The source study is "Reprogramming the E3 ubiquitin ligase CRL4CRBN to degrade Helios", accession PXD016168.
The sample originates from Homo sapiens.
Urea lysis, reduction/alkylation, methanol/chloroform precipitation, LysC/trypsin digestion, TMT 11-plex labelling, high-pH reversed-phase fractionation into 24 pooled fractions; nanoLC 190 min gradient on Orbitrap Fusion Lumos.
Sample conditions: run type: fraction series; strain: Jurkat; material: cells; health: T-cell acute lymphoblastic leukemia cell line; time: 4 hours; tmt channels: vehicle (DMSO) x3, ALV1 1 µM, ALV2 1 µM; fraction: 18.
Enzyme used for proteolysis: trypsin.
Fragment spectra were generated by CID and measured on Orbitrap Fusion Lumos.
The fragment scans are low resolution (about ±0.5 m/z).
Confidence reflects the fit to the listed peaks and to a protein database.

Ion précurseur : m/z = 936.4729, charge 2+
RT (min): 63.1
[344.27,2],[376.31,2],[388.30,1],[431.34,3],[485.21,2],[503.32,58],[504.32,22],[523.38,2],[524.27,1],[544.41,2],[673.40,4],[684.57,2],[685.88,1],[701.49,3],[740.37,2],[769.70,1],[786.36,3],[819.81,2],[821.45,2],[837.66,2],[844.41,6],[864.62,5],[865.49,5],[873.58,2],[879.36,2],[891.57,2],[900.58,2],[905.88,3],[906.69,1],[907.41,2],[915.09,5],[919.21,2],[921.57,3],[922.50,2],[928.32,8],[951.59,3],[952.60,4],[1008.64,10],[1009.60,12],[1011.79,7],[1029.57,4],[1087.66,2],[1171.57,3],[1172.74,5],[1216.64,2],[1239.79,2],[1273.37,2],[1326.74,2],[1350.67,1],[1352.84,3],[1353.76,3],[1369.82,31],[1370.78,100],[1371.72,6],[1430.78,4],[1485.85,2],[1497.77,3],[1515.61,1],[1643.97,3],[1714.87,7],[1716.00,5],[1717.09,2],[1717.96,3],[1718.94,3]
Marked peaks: y_4 = 740.37; y_6 = 951.59; y_7 = 1008.64; y_10 = 1369.82; b_3 = 503.32; b_5 = 701.49; b_6 = 864.62; b_7 = 921.57; y_10-NH3 = 1352.84; b_3-H2O = 485.21; b_10-NH3 = 1172.74; a_5 = 673.40; b_3 M+1 = 504.32; b_7 M+1 = 922.50
Candidate sequences: {"(+229.16)-GTDPTYGPNGC(+57.02)FK(+229.16)": 0.99}
Theoretical neutral mass: 1870.9289 Da
Error: +1.2 ppm
Cleavages seen: 5 of 12
Protein match: Inhibitor of nuclear factor kappa-B kinase subunit beta (IKBKB, O14920)
Residues: 289-301
Taxon: Homo sapiens
Measured neutral mass: 1870.931 Da
Residues the ladder does not order: G1-D3, P4-T5, P8-N9, G10-K13